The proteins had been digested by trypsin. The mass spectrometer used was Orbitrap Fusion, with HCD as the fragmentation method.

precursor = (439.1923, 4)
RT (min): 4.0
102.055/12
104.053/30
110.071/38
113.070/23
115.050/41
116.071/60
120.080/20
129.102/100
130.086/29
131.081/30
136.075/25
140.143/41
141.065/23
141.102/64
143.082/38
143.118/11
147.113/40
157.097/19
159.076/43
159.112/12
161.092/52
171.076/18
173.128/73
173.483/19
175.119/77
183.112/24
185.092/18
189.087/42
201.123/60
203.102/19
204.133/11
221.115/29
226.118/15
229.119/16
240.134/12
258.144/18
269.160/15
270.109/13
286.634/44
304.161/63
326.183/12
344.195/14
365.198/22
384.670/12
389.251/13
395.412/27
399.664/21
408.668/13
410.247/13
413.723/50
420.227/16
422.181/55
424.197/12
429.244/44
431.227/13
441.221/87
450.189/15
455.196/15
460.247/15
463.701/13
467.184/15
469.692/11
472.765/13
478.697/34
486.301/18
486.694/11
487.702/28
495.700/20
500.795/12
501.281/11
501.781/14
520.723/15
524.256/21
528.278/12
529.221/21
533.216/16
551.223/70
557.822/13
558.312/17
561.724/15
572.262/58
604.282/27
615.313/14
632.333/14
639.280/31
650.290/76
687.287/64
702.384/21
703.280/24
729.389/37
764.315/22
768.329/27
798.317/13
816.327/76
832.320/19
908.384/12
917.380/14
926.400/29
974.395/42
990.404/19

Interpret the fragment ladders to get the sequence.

The precursor's neutral mass is 1752.740 Da, given m/z 439.1923 and charge 4+.

From a start of water plus a proton (19.018), the y ions read from the C-terminal end:
y1 175.119: +156.101 = R
y2 304.161: +129.042 = E
y3 441.221: +137.060 = H
y4 572.262: +131.041 = M
y5 687.287: +115.025 = D
y6 816.327: +129.040 = E
y7 917.380: +101.053 = T
y8 974.395: +57.015 = G
From: last y ion; to: whole peptide (MH+); difference: 779.35 = a gap that this step does not resolve

b ladder, starting at 1.007 for a proton, read from the N-terminus:
b2 189.087: +188.080 = a gap that could be G + M, or S + T
b 431.227: +242.140 = a gap that could be E + L/I, or K + N

Given the precursor mass, the b ion at 431.227 and the y ion at 974.395 break bonds that are 349.13 apart: a gap that could be W + Y

These singly charged ions give only part of the sequence: [188.080 Da][242.140 Da][349.13 Da]GTEDMHER.

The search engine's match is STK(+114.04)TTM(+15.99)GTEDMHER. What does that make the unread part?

188.080 = ST (calculated 188.080)
242.140 = K(+114.04) (calculated 242.138)
349.13 = TTM(+15.99) (calculated 349.131)
The peptide's calculated mass is 1752.741 Da.

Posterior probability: 0.99
Ion assignments: 175.119 y1 +R, 304.161 y2 +E, 441.221 y3 +H, 221.115 y3 2+, 572.262 y4 +M, 286.634 y4 2+, 687.287 y5 +D, 816.327 y6 +E, 408.668 y6 2+, 917.380 y7 +T, 974.395 y8 +G, 487.702 y8 2+, 189.087 b2 +ST, 431.227 b3 +K(+114.04), 424.197 y3-NH3, 798.317 y6-H2O, 399.664 y6-H2O 2+, 450.189 y7-H2O 2+, 478.697 y8-H2O 2+, 171.076 b2-H2O, 615.313 b5-H2O, 161.092 a2, 102.055 imm(E), 104.053 imm(M), 110.071 imm(H)